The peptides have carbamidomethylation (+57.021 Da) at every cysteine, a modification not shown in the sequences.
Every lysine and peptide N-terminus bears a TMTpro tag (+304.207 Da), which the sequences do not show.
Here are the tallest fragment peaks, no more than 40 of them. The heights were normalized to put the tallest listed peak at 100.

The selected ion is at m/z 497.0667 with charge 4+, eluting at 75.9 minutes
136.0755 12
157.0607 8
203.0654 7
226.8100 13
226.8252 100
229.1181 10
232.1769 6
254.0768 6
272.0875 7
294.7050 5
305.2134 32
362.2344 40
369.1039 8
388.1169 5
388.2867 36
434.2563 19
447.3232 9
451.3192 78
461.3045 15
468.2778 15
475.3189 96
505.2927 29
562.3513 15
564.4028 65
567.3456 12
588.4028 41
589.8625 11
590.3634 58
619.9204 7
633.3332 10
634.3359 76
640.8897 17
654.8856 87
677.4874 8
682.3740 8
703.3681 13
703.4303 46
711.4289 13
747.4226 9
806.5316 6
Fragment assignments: b6 2+ (654.8856) | y1 (451.3192) | b3 (634.3359) | y2 (564.4028) | b5 2+ (590.3634) | whole tag (305.2134) | b2 (505.2927) | b1 (434.2563) | internal KE (562.3513) | b7 2+ (711.4289) | b4 (747.4226) | y3 (677.4874) | y5 2+ (619.9204) | y4 (806.5316)
Ranked matches:
  EAEIKELLK | high
Modified residues: only the fixed ones | Chemical formula: C72[13C]21H160N14[15N]6O25 | Precursor mass error: -0.7 ppm | Explained intensity: 47% | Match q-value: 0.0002 | Neutral mass: 1984.238 Da | Order not shown by the fragments: none

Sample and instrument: Protein cleavage by trypsin. The mass spectrometer was Orbitrap Fusion Lumos.